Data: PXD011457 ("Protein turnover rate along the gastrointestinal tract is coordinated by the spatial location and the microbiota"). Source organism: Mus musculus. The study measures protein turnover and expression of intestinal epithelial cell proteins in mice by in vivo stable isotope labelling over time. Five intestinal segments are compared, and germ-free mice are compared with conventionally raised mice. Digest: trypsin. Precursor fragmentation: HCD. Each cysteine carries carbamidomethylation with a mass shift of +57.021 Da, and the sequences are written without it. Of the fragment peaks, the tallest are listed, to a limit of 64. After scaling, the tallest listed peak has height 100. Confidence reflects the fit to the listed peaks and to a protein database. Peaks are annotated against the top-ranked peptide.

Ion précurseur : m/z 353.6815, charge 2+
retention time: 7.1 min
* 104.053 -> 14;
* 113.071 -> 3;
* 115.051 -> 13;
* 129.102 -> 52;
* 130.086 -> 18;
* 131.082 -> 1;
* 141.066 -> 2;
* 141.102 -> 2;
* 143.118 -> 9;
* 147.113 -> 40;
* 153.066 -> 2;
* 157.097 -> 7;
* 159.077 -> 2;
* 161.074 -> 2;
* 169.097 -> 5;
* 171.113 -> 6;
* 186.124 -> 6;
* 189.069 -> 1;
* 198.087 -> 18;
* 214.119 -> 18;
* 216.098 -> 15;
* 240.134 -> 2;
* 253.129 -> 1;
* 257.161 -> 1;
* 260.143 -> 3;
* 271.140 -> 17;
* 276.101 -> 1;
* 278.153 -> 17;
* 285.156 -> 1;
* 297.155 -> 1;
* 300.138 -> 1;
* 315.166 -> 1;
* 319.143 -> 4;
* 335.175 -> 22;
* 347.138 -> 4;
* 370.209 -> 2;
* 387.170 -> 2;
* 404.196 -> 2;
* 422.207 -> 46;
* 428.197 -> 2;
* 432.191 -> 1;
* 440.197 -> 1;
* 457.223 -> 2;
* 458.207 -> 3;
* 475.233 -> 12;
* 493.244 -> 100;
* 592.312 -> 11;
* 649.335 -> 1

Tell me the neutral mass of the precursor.
705.348 Da, found by subtracting 1.00728 from the m/z and multiplying the difference by 2.

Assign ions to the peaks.
104.053 Imm-M
115.051 b2
129.102 y1-H2O
130.086 y1-NH3
131.082 int AS-CO
141.066 int AS-H2O
143.118 int VA-CO
147.113 y1
157.097 int GV
159.077 int AS
161.074 int GM-CO
171.113 int VA
186.124 a3
189.069 int GM
198.087 int ASG-H2O
214.119 b3
216.098 int ASG
257.161 a4
260.143 y2-H2O
276.101 int SGM
278.153 y2
285.156 b4
315.166 int GVAS
335.175 y3
347.138 int ASGM
404.196 y4-H2O
422.207 y4
475.233 y5-H2O
493.244 y5
592.312 y6
649.335 y7

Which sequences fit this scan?
GGVASGMK (confidence 0.99)

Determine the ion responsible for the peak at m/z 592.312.
Ion: y6. m/z: 592.312. Corresponds to the last 6 residues (VASGMK), charge 1+.

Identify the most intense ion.
The annotation at m/z 493.244 is y5, which stands for the last 5 residues (ASGMK), charge 1+.

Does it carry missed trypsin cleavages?
The peptide contains none.